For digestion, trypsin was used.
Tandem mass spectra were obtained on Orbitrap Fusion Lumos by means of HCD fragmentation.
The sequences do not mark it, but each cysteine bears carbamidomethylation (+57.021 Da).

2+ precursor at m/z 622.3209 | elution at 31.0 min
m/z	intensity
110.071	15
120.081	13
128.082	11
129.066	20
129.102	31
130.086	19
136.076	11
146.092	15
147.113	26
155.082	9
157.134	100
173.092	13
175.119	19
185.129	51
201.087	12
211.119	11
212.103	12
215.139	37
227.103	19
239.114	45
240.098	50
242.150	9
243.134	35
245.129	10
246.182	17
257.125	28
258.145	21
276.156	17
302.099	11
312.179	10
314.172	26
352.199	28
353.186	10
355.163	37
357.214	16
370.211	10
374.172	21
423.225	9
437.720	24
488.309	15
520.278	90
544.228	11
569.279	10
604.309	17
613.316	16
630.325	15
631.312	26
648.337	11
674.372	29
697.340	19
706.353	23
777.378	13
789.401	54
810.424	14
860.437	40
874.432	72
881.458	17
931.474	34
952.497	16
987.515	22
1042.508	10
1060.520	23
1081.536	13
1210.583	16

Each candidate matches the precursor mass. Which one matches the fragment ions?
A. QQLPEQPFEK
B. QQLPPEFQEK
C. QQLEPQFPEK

The answer is QQLPEQPFEK, option A.

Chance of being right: 99%
Annotated peaks:
147.113	y1
276.156	y2
423.225	y3
520.278	y4
648.337	y5
777.378	y6
874.432	y7
437.720	y7^2
987.515	y8
257.125	b2
370.211	b3
129.102	y1-18
130.086	y1-17
258.145	y2-18
630.325	y5-18
631.312	y5-17
239.114	b2-18
240.098	b2-17
352.199	b3-18
353.186	b3-17
706.353	b6-18
613.316	parent-18^2
355.163	internal PEQ
374.172	internal PFE
120.081	immonium F